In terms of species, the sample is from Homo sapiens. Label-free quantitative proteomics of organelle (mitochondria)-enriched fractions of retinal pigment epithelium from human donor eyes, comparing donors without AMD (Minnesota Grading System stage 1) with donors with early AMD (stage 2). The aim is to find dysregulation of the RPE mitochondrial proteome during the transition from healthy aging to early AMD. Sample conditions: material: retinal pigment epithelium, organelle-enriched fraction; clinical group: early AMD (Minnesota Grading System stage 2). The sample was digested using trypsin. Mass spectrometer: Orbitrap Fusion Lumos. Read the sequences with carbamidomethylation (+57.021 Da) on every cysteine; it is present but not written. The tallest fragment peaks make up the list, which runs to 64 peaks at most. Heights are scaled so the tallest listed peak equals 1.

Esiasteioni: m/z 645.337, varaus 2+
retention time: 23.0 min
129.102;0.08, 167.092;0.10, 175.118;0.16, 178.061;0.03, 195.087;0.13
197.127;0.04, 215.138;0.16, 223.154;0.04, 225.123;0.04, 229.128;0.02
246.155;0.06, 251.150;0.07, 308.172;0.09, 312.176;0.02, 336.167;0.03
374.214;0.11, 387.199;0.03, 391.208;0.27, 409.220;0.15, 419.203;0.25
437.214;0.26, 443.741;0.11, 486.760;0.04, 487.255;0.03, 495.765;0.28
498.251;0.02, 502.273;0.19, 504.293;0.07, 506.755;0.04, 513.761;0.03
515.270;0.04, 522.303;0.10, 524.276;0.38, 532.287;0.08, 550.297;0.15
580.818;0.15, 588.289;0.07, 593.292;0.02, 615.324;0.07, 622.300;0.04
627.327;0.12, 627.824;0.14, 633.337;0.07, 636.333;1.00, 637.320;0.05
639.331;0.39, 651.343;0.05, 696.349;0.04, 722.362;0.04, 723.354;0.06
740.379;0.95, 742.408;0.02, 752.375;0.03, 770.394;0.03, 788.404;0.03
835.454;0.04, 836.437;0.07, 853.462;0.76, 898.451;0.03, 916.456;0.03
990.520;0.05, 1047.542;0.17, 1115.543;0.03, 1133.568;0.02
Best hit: ELGHLTHQQAR 99%
Modified residues: none
Elemental formula: C54H88N20O17
Theoretical neutral mass: 1288.6636 Da
Explained intensity: 84%
Bond coverage: 10 of 10
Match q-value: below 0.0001
Observed mass: 1288.659 Da
Order not fixed by the main ion series: none
Ions assigned:
| m/z | ion |
|---|---|
| 167.092 | int GH-CO |
| 175.118 | y1+ |
| 195.087 | int GH |
| 215.138 | a2+ |
| 223.154 | int HL-CO |
| 225.123 | b2-H2O+ |
| 229.128 | y2-NH3+ |
| 246.155 | y2+ |
| 251.150 | int HL |
| 308.172 | int LGH |
| 374.214 | y3+ |
| 409.220 | a4+ |
| 419.203 | b4-H2O+ |
| 437.214 | b4+ |
| 486.760 | y8-H2O++ |
| 487.255 | y8-NH3++ |
| 495.765 | y8++ |
| 502.273 | y4+ |
| 513.761 | b9-H2O++ |
| 515.270 | y9-H2O++ |
| 522.303 | a5+ |
| 524.276 | y9++ |
| 532.287 | b5-H2O+ |
| 550.297 | b5+ |
| 580.818 | y10++ |
| 622.300 | y5-NH3+ |
| 633.337 | b6-H2O+ |
| 636.333 | p-H2O++ |
| 639.331 | y5+ |
| 651.343 | b6+ |
| 722.362 | y6-H2O+ |
| 723.354 | y6-NH3+ |
| 740.379 | y6+ |
| 770.394 | b7-H2O+ |
| 788.404 | b7+ |
| 835.454 | y7-H2O+ |
| 836.437 | y7-NH3+ |
| 853.462 | y7+ |
| 898.451 | b8-H2O+ |
| 916.456 | b8+ |
| 990.520 | y8+ |
| 1047.542 | y9+ |